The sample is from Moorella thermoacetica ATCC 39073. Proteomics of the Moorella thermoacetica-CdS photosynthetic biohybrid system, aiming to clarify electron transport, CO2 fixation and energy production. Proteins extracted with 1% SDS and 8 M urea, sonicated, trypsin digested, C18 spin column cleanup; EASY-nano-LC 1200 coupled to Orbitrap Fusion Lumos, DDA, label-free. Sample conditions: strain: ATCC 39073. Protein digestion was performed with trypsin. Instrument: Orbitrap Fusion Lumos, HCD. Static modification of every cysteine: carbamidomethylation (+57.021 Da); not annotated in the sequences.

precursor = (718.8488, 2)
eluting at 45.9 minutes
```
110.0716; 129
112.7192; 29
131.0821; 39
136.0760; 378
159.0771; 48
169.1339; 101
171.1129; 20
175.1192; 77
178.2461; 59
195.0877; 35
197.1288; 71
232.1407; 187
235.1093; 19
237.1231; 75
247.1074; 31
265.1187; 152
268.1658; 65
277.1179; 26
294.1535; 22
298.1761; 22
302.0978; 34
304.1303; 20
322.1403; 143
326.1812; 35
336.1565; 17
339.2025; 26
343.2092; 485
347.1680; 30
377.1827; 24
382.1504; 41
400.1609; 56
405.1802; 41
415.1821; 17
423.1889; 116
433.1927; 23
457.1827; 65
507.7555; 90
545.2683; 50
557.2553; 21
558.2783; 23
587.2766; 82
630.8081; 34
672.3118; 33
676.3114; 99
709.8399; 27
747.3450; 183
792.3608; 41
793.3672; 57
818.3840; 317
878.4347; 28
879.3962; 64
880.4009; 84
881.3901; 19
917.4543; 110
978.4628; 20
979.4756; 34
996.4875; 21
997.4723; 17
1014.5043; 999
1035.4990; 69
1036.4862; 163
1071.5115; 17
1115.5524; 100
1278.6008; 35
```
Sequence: SAYTPVAAMSDPAR
Assignment confidence: confident, 99%
Modifications: none; Formula: C61H97N17O21S; Calculated monoisotopic mass: 1435.6766 Da; Precursor error: +4.5 ppm; Cleavages seen: 10 of 13; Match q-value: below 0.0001
Interpreted peaks: 131.0821: a2 | 136.0760: imm. Y | 159.0771: b2 | 169.1339: internal-PV-CO | 171.1129: internal-VA | 175.1192: y1 | 197.1288: internal-PV | 235.1093: internal-AY | 237.1231: internal-YT-CO | 247.1074: internal-YT-H2O | 265.1187: internal-YT | 268.1658: internal-PVA | 298.1761: internal-TPV | 304.1303: b3-H2O | 322.1403: b3 | 326.1812: y3-NH3 | 336.1565: internal-AYT | 339.2025: internal-PVAA | 343.2092: y3 | 405.1802: b4-H2O | 423.1889: b4 | 507.7555: y10^2 | 545.2683: y5 | 558.2783: y11^2 | 630.8081: y12-H2O^2 | 676.3114: y6 | 709.8399: parent-H2O^2 | 747.3450: y7 | 818.3840: y8 | 917.4543: y9 | 996.4875: y10-H2O | 997.4723: y10-NH3 | 1014.5043: y10 | 1115.5524: y11